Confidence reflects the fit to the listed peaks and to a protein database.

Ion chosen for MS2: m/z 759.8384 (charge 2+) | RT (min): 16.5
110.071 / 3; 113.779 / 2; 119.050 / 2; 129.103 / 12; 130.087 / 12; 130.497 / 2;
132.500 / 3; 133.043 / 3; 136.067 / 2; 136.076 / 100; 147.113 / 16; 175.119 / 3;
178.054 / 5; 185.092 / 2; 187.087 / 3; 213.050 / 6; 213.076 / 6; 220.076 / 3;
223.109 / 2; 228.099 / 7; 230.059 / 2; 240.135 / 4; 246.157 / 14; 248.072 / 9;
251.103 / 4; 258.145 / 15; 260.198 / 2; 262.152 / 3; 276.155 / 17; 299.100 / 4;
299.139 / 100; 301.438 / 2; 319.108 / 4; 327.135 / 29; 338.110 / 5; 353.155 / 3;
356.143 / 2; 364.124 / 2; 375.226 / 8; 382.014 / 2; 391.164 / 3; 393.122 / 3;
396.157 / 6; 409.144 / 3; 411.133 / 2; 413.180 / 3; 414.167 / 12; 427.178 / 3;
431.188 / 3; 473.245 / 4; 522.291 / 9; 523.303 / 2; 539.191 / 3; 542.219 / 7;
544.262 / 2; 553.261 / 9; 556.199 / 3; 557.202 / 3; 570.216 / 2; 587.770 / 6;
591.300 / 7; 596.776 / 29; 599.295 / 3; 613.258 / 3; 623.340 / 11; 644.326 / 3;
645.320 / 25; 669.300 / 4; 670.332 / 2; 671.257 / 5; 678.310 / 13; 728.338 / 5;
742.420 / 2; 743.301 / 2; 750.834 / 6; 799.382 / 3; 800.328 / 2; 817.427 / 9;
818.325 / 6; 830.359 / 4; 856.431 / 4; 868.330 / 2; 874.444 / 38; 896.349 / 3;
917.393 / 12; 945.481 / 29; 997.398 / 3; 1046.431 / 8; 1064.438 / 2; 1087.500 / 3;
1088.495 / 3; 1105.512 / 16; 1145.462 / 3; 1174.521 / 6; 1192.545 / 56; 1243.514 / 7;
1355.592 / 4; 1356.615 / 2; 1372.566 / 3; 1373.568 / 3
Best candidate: YYSC(cam)AGGHTFVEK (prob. 0.99)
PTMs: carbamidomethylation on C4 | Formula: C68H95N17O21S | Theoretical neutral mass: 1517.6609 Da | Precursor error: +0.9 ppm | Source protein: Chitinase, acidic.3 isoform X1 (chia.3, A0AC58GPZ0) | Protein positions: 440-452 | Measured neutral mass: 1517.662 Da
Fragment annotation:
* 147.113 = y1+
* 276.155 = y2+
* 375.226 = y3+
* 522.291 = y4+
* 623.340 = y5+
* 817.427 = y7+
* 874.444 = y8+
* 945.481 = y9+
* 473.245 = y9++
* 1105.512 = y10+
* 553.261 = y10++
* 1192.545 = y11+
* 596.776 = y11++
* 1355.592 = y12+
* 678.310 = y12++
* 327.135 = b2+
* 414.167 = b3+
* 896.349 = b8+
* 997.398 = b9+
* 1243.514 = b11+
* 1372.566 = b12+
* 129.103 = y1-H2O+
* 130.087 = y1-NH3+
* 258.145 = y2-H2O+
* 856.431 = y8-H2O+
* 1087.500 = y10-H2O+
* 1088.495 = y10-NH3+
* 544.262 = y10-H2O++
* 1174.521 = y11-H2O+
* 587.770 = y11-H2O++
* 669.300 = y12-H2O++
* 396.157 = b3-H2O+
* 613.258 = b11-H2O++
* 299.139 = a2+
* 750.834 = precursor-H2O++
* 220.076 = internal SC(cam)-CO
* 223.109 = internal YS-CO
* 230.059 = internal SC(cam)-H2O
* 248.072 = internal SC(cam)
* 251.103 = internal YS
* 319.108 = internal SC(cam)A
* 393.122 = internal YSC(cam)-H2O
* 411.133 = internal YSC(cam)
* 110.071 = imm. H
* 133.043 = imm. C(cam)
* 136.076 = imm. Y
* 1373.568 = b12+ M+1

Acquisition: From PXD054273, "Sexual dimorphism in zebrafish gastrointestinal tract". Taxonomy: Danio rerio. Recorded for this sample: material: gastrointestinal tract. The proteins underwent trypsin digestion. These are HCD spectra acquired on Q Exactive HF.